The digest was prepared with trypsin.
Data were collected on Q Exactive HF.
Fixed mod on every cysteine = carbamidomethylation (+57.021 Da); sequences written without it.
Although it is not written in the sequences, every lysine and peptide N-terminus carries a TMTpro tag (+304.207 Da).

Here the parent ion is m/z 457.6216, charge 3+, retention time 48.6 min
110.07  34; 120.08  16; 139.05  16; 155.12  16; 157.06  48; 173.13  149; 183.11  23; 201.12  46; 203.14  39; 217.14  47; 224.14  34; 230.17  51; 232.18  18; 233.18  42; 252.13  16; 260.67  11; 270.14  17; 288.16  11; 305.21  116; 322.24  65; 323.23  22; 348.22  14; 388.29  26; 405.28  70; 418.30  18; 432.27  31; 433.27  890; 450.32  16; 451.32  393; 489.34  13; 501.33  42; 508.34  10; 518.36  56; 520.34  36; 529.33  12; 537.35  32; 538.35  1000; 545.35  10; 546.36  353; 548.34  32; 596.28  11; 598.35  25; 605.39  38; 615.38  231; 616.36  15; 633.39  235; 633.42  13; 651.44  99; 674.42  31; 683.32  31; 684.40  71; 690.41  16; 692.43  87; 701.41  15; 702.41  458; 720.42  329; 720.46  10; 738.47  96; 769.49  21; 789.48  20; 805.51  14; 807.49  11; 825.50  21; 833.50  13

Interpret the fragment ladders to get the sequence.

In neutral form, the 3+ precursor at m/z 457.6216 has a mass of 1369.843 Da.

y series, read from the C-terminus, beginning at water plus a proton (19.018):
y1 451.32: +432.30 = K(+304.21)
y2 538.35: +87.03 = S
y3 651.44: +113.09 = L/I
y4 738.47: +87.03 = S
y5 825.50: +87.03 = S
MH+ - last y ion: 545.35 = a gap (could be L/I + Q, after taking off the terminal +304.21, in either order)

Reading the b ions from the N-terminus, with a proton (1.007) as the start:
b1 433.27: +432.26 = Q with the terminal +304.21
b2 546.36: +113.09 = L/I
b3 633.39: +87.03 = S
b4 720.42: +87.03 = S
b5 833.50: +113.08 = L/I
Remainder from the last b ion to MH+ minus water: 519.34 = a gap (could be K(+304.21) + S, in either order)

The matched peptide reads QLSSLSK and has a calculated mass of 1369.843 Da. The steps do not tell L from I, so the letters chosen there are not shown by the ladders.

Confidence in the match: 0.99
Explained peaks:
  538.35 y2
  433.27 b1
  702.41 b4-H2O
  451.32 y1
  546.36 b2
  720.42 b4
  633.39 b3
  615.38 b3-H2O
  173.13 LS-CO internal
  305.21 cleaved tag
  651.44 y3
  738.47 y4
  692.43 a4
  405.28 a1
  518.36 a2
  201.12 LS internal
  605.39 a3
  520.34 y2-H2O
  183.11 LS-H2O internal
  825.50 y5
  270.14 LSS-H2O internal
  616.36 b3-NH3
  805.51 a5
  633.42 y3-H2O
  833.50 b5
  529.33 b2-NH3
  288.16 LSS internal
  807.49 y5-H2O
  260.67 y2-H2O++
  720.46 y4-H2O